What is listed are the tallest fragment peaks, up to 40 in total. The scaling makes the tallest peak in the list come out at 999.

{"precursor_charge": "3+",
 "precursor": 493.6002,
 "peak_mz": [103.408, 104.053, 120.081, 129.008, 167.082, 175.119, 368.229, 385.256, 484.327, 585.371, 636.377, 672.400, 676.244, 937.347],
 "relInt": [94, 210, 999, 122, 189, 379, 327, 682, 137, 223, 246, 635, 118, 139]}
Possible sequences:
- QMLGMFVSTVPLR (prob. 90%)
Molecular formula: C66H111N17O17S2
Monoisotopic mass: 1477.7785 Da
Error: +0.2 ppm
Share of listed intensity explained: 80%
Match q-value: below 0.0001
From protein: Surfactin synthase subunit 1 (srfAA, P27206)
Taxon: Bacillus subtilis
Peak annotations: 120.081: immonium F, 385.256: y3, 672.400: y6, 175.119: y1, 368.229: y3-NH3, 585.371: y5, 104.053: immonium M, 484.327: y4

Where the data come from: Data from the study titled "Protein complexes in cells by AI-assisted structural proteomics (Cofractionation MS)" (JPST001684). The sample comes from Bacillus subtilis subsp. subtilis str. 168. Sample details: strain: 168. The peptides result from digestion with trypsin. Acquired on Q Exactive.